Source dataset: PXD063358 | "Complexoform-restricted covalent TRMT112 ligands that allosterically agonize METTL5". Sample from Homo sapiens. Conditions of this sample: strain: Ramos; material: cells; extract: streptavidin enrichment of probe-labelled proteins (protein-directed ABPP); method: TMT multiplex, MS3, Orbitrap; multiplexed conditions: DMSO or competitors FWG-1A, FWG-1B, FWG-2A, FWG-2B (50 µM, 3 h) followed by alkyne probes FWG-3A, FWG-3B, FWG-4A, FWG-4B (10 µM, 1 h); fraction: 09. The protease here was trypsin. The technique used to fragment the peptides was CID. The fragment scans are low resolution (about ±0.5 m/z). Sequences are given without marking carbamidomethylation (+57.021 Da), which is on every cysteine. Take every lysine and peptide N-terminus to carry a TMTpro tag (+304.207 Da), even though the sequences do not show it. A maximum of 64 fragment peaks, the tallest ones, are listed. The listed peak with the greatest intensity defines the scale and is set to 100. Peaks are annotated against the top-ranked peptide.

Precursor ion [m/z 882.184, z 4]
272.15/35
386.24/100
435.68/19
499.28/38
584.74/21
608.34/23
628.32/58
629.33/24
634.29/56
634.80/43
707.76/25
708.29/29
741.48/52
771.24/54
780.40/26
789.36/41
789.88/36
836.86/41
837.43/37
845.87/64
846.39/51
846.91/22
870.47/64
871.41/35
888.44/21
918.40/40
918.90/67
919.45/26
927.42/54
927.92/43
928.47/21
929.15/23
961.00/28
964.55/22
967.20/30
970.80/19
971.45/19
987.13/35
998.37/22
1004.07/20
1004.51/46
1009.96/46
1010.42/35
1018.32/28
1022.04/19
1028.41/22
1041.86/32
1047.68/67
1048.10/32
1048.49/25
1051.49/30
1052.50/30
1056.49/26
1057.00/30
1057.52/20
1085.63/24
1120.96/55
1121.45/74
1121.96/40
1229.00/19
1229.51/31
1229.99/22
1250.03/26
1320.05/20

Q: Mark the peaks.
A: 272.15 y2 | 386.24 y3 | 499.28 y4 | 628.32 y5 | 741.48 y6 | 888.44 y7 | 1051.49 y8 | 836.86 y14^2 | 918.90 y15^2 | 1057.00 y17^2 | 1250.03 y21^2 | 608.34 b3 | 771.24 b4 | 870.47 b5 | 1028.41 b7 | 1085.63 b8 | 927.42 b14^2 | 971.45 b15^2 | 1229.00 b20-H2O^2 | 435.68 b5^2 or y7-H2O^2 | 1120.96 y18^2 or b18^2 | 629.33 y5 M+1 | 871.41 b5 M+1

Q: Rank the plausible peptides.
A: M[Oxidation]VGYVSAGTVEYLYSQDGSFYFLELNPR
Conf.: 99%
Other contenders: nothing close

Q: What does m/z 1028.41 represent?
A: The signal at m/z 1028.41 corresponds to b7, namely the first 7 residues (MVGYVSA), charge 1+.

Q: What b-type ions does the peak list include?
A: b3, b4, b5, b7, b8, b14 and b15.

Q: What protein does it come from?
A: Acetyl-CoA carboxylase 1 (ACACA, Q13085), residues 414 to 441.

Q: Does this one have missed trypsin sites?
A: It has none.